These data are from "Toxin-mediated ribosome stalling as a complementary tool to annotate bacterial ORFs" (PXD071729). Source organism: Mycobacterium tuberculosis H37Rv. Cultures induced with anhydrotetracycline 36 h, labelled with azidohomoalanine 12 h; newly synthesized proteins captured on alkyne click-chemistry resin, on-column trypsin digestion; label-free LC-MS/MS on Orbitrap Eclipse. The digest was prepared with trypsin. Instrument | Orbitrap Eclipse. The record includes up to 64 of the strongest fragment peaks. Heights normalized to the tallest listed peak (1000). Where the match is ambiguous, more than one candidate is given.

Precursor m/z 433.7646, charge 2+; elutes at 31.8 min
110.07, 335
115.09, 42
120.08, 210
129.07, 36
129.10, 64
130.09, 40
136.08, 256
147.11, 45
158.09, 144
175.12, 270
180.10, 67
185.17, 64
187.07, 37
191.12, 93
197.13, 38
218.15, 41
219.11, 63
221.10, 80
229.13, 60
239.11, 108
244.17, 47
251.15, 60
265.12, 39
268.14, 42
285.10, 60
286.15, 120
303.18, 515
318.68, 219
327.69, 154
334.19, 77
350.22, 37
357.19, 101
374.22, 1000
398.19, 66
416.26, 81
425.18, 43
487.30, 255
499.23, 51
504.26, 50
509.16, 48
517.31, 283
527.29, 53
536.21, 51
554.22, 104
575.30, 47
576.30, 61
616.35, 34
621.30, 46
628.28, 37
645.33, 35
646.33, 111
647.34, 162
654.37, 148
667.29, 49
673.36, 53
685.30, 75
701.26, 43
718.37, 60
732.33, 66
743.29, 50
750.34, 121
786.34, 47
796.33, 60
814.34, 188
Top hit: VLHTLAGR, probability 0.98
Mods: none
Calculated mass: 865.5134 Da
Mass error: +1.5 ppm
Share of listed intensity explained: 33%
Stretches of unproven order: V1-L2, A6-G7
Labelled peaks: {"175.12": "y(1) +R", "303.18": "y(3) +AG", "416.26": "y(4) +L", "517.31": "y(5) +T", "654.37": "y(6) +H", "327.69": "y(6)++", "350.22": "b(3) +VLH", "158.09": "y(1)-NH3", "286.15": "y(3)-NH3", "318.68": "y(6)-H2O++", "185.17": "a(2)", "110.07": "imm H"}
Probably co-isolated: LM(ox)HTEGEIAGAR, charge 3, m/z 434.22; its peaks: y(4) 374.22, b(3) 398.19, y(5) 487.30, b(4) 499.23, b(5) 628.28, y(7) 673.36, b(6) 685.30, b(7) 814.34